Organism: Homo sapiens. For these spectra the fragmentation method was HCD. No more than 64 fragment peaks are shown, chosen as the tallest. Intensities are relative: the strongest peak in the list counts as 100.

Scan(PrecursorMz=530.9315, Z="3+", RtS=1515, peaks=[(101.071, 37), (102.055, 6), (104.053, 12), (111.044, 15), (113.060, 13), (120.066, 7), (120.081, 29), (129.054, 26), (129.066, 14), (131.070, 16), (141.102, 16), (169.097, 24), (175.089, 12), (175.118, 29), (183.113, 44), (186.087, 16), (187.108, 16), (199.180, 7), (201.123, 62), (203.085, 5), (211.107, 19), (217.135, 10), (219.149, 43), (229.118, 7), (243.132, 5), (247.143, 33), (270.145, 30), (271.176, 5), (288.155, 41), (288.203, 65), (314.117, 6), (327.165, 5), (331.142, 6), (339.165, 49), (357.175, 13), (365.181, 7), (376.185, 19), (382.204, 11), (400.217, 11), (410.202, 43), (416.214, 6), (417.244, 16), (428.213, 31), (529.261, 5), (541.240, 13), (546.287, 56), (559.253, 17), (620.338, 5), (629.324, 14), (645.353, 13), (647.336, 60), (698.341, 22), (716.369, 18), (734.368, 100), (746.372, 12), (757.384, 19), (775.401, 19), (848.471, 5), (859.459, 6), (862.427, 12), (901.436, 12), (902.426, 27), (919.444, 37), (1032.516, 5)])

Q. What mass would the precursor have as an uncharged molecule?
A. (m/z − 1.00728) × 3 = 1589.773 Da.

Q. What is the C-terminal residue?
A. Arginine [R].

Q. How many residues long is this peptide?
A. 14 amino acid residues.

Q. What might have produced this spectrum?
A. EVQAMLGQSTEELR (confident, 99%)

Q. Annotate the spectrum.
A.
mz,ion
175.118,y(1)
288.203,y(2)
417.244,y(3)
546.287,y(4)
647.336,y(5)
734.368,y(6)
862.427,y(7)
919.444,y(8)
229.118,b(2)
357.175,b(3)
428.213,b(4)
559.253,b(5)
271.176,y(2)-NH3
400.217,y(3)-NH3
529.261,y(4)-NH3
629.324,y(5)-H2O
901.436,y(8)-H2O
902.426,y(8)-NH3
211.107,b(2)-H2O
339.165,b(3)-H2O
410.202,b(4)-H2O
541.240,b(5)-H2O
102.055,a(1)
201.123,a(2)
175.089,internal AM-CO
186.087,internal GQ
203.085,internal AM
243.132,internal EL
331.142,internal QAM
101.071,immonium Q
104.053,immonium M

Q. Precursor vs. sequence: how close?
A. The error is +0.5 ppm, given a calculated m/z of 530.9313.

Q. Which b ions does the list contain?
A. b2, b3, b4 and b5.

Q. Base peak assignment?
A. m/z 734.368 corresponds to y(6), i.e. the last 6 residues (STEELR), charge 1+.